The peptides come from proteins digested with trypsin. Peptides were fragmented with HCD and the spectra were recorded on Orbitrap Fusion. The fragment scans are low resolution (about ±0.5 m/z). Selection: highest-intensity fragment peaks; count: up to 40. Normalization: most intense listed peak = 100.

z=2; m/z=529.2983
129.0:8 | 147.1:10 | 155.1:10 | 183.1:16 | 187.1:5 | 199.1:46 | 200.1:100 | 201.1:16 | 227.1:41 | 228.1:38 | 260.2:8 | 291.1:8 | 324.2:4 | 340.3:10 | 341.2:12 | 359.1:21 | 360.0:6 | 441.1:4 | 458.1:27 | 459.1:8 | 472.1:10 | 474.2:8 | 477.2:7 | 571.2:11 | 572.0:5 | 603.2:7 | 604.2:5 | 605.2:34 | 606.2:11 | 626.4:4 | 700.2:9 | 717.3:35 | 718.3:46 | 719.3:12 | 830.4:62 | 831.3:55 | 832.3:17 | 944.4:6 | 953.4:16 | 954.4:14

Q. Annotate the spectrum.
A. 129.0 is y1-H2O+, 147.1 is y1+, 200.1 is a2+, 260.2 is y2+, 324.2 is b3-NH3+, 341.2 is b3+, 359.1 is y3+ or y6++, 472.1 is y8++, 474.2 is y4+, 603.2 is y5+, 700.2 is y6-NH3+, 717.3 is y6+, 830.4 is y7+

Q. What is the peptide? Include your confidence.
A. NLINEDVLK 0.99

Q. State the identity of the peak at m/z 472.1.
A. Peak at m/z 472.1, assigned y8++: the last 8 residues (LINEDVLK), charge 2+.